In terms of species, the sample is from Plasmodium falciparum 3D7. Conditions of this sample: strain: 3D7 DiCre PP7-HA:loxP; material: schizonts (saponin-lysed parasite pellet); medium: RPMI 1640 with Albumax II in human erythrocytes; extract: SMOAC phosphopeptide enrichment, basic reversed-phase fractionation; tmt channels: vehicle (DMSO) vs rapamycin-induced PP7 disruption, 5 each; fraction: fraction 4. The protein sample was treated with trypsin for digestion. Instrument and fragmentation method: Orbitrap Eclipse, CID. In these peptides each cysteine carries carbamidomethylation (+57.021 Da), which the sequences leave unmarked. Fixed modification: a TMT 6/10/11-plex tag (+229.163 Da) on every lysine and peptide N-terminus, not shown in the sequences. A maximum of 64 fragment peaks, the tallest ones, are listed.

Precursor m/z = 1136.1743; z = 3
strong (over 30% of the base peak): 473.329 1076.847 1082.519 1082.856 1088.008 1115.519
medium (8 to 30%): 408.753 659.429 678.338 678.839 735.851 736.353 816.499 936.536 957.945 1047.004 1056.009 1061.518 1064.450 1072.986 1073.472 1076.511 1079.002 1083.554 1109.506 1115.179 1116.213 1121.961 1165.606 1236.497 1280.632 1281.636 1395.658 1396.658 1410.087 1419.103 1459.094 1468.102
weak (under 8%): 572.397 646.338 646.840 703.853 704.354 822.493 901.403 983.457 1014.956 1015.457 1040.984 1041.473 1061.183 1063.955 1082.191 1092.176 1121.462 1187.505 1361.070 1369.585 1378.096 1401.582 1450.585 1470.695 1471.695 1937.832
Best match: KNDNYM(ox)DDNM(ox)S(ph)IDDNDNYSVPK
Match confidence: almost certain, 99%
Chemical formula: C130[13C]12H220N32[15N]3O55PS2
Precursor mass error: +0.7 ppm
Bonds covered: 11 of 21
From protein: RNA-binding protein, putative (PF3D7_0605100, C6KSP9)
Measured neutral mass: 3405.501 Da
Order taken from the database: K1-D3, N4-D7, N9-I12, N15-D16, P21-K22
Explained peaks:
408.753 → b3(2+)
473.329 → y2
572.397 → y3
659.429 → y4
678.338 → b7(2+)
678.839 → b7(2+) iso1
735.851 → b8(2+)
736.353 → b8(2+) iso1
816.499 → b3
822.493 → y5
936.536 → y6
1014.956 → b13-H3PO4(2+)
1015.457 → b13-H3PO4(2+) iso1
1063.955 → b13(2+)
1064.450 → b13(2+) iso1
1121.462 → b14(2+)
1165.606 → y8
1280.632 → y9
1281.636 → y9 iso1
1395.658 → y10
1396.658 → y10 iso1
1459.094 → b20-NH3(2+)
1470.695 → b8
1471.695 → b8 iso1